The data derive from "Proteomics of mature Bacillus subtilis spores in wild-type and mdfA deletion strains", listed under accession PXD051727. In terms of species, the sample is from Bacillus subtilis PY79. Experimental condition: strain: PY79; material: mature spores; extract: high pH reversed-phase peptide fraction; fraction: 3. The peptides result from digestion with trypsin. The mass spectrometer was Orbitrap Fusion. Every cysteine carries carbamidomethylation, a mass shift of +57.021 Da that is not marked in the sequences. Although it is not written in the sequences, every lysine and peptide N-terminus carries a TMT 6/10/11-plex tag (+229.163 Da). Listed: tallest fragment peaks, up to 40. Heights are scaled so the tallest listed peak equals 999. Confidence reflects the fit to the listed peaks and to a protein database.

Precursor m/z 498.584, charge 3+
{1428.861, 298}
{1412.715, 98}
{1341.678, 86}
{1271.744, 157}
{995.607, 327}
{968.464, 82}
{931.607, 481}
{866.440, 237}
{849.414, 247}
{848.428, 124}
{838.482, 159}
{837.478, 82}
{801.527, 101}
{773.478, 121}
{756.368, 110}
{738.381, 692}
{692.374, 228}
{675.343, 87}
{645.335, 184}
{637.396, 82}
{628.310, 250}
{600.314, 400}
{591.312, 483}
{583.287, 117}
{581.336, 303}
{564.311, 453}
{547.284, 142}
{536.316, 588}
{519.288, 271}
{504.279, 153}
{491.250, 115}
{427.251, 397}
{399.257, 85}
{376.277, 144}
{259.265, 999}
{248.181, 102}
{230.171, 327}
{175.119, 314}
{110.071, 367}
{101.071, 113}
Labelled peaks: {"175.119": "y1", "504.279": "y4", "591.312": "y5", "738.381": "y6", "866.440": "y7", "491.250": "b2", "628.310": "b3", "756.368": "b4", "848.428": "y7-H2O", "849.414": "y7-NH3", "427.251": "b2-CH4SO", "564.311": "b3-CH4SO", "692.374": "b4-CH4SO", "600.314": "a3", "101.071": "immonium Q", "110.071": "immonium H", "230.171": "whole tag"}
Match: M[Oxidation]NHQFSSLER, near certain, 99%
Chemical formula: C60[13C]4H101N18[15N]O20S
Organism: Bacillus subtilis
Precursor neutral mass: 1492.730 Da
Stretches of unproven order: M1-N2, S7-E9